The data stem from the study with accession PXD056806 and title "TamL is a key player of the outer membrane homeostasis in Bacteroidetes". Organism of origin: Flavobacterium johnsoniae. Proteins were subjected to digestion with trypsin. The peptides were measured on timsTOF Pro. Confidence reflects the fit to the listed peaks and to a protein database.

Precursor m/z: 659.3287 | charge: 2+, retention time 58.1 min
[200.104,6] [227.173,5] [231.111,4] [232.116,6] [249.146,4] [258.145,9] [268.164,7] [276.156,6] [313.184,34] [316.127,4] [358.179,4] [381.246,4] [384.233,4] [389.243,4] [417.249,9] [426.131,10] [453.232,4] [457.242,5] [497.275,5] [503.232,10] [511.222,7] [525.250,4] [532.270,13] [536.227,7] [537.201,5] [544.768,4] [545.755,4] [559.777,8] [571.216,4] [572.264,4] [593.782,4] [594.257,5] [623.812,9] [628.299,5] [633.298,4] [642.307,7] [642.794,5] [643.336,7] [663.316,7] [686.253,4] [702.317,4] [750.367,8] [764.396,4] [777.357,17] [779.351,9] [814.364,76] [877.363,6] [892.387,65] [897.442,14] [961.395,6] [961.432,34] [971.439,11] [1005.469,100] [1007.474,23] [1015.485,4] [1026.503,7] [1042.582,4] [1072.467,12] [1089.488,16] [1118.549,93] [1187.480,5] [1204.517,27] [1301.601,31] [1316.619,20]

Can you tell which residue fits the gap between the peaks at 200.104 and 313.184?
The residue mass of leucine or isoleucine (L/I) is 113.084, which matches the gap of 113.080.

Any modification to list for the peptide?
No, none to report.

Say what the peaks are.
y3 at 417.249 | y4 at 532.270 | y5 at 663.316 | y6 at 777.357 | y7 at 892.387 | y8 at 1005.469 | y8(2+) at 503.232 | y9 at 1118.549 | y9(2+) at 559.777 | y10(2+) at 623.812 | b2 at 200.104 | b3 at 313.184

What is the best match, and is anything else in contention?
AQLLDNMDLER (0.99)
Likely interfering peptide: IDQFYDM[Oxidation]IEK/2 at m/z 659.30, with y2 at 276.156 | y3 at 389.243 | y6 at 814.364 | y7 at 961.432 | y8 at 1089.488 | y9 at 1204.517